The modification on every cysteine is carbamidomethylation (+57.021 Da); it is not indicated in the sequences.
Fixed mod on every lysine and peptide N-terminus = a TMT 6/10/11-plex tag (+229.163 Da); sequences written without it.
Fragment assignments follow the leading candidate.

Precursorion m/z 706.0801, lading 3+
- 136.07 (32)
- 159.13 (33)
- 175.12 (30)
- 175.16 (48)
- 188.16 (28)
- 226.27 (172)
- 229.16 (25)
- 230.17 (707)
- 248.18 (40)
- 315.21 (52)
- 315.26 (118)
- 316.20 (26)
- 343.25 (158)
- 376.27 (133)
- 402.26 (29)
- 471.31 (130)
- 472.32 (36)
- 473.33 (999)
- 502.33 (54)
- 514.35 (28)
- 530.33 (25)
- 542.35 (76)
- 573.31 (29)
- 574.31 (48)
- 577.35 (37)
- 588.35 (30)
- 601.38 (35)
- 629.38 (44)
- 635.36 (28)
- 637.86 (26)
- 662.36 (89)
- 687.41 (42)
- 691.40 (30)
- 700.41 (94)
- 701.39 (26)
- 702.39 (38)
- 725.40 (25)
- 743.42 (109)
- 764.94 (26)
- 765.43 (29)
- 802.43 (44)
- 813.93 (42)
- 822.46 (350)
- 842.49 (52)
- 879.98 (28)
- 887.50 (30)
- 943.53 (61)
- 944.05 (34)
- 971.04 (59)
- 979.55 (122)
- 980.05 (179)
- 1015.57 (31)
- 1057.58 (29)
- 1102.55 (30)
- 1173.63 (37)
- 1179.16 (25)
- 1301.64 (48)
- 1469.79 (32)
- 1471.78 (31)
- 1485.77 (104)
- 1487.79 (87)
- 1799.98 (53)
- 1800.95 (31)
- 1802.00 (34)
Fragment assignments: y1 376.27, y2 473.33, y3 588.35, y4 702.39, y5^2+ 530.33, y8^2+ 687.41, y12^2+ 887.50, b1 343.25, b2 471.31, b3 542.35, b4 629.38, b5 743.42, b6 842.49, b7 943.53, b8 1057.58, b10^2+ 764.94, b11^2+ 822.46, b5-H2O 725.40, b11-NH3^2+ 813.93, a1 315.26, a3 514.35, precursor-NH3^3+ 700.41, intact tag 230.17
Ranked matches:
- LQASNVTNKNDPK 0.99
Calculated monoisotopic mass: 2115.2257 Da; Error: -3.4 ppm; Intensity explained: 63%; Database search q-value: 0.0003; Protein match: RNA-binding protein Raly (RALY, Q9UKM9)

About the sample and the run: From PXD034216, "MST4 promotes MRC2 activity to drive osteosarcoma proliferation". Sampled organism(s): Homo sapiens. Conditions of this sample: strain: SaOS-2; material: osteosarcoma cells; tmt mix: MST4 overexpression and empty vector control, three replicates each. Digestion enzyme: trypsin. For these measurements the instrument was Orbitrap Fusion and fragmentation was done by HCD.